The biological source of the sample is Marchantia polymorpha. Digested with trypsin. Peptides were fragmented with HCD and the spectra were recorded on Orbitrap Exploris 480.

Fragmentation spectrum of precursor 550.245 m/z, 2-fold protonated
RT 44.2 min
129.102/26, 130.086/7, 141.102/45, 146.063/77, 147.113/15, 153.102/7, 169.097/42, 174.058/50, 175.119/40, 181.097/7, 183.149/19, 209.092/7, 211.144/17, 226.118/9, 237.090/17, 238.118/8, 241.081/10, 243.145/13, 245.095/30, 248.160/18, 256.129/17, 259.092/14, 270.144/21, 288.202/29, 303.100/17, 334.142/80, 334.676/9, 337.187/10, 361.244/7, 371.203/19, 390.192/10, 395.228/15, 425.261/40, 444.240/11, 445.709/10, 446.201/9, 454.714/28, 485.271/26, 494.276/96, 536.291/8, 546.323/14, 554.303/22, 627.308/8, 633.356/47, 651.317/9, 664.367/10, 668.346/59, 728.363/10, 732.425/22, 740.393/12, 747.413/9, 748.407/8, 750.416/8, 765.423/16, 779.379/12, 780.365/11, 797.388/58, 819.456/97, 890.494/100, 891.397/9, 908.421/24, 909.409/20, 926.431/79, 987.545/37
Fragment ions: 175.119 [y_1], 288.202 [y_2], 425.261 [y_3], 554.303 [y_4], 668.346 [y_5], 334.676 [y_5++], 797.388 [y_6], 926.431 [y_7], 174.058 [b_1], 303.100 [b_2], 536.291 [y_4-H2O], 651.317 [y_5-NH3], 779.379 [y_6-H2O], 780.365 [y_6-NH3], 390.192 [y_6-H2O++], 908.421 [y_7-H2O], 909.409 [y_7-NH3], 454.714 [y_7-H2O++], 146.063 [a_1]
First choice: (ac)-MEENEHLR
Match probability: 99%
Modified residues: acetylation on the N-terminus
Elemental formula: C44H70N14O17S
Intensity explained: 37%
Bonds covered: 7 of 7
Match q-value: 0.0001
Order not fixed by the main ion series: none
Probably mixed in: IPASVSGQITK/2 at m/z 550.82, with 147.113 [y_1], 211.144 [b_2], 248.160 [y_2], 361.244 [y_3], 546.323 [y_5], 633.356 [y_6], 732.425 [y_7], 740.393 [b_8], 819.456 [y_8], 890.494 [y_9], 987.545 [y_10]